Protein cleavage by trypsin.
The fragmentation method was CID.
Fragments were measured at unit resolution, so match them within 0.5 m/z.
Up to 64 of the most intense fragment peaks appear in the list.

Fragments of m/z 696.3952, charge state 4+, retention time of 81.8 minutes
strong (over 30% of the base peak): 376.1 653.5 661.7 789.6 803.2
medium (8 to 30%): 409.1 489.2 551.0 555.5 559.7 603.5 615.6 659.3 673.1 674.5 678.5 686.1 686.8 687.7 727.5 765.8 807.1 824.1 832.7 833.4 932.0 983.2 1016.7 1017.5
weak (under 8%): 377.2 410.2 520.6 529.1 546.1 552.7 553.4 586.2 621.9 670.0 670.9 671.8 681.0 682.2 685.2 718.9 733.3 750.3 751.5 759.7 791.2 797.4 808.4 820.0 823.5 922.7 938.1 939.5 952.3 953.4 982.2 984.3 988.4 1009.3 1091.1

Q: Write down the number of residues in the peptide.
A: Its length is 19 residues.

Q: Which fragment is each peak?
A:
y1	376.1
y2	489.2
y4	750.3
y8^2	559.7
y15^2	939.5
b10^2	789.6
b11^2	833.4
b13^2	932.0
b11-H2O^2	824.1
y9^2 or y3	603.5
b5-NH3 or b15^2	1017.5
y1+i	377.2
y4+i	751.5

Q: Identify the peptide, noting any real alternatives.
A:
* [+229.1629]-K[+229.1629]FNGEDVDTISPTLGFNIK[+229.1629]	near certain

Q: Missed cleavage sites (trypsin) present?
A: 1 found, after K1.

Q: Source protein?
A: ADP-ribosylation factor-like protein 2 (Arl2, Q9D0J4), residues 35 to 53.

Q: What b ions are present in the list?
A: b10, b11 and b13.

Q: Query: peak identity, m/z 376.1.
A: Ion: y1. m/z: 376.1. Corresponds to the last residue (K), charge 1+.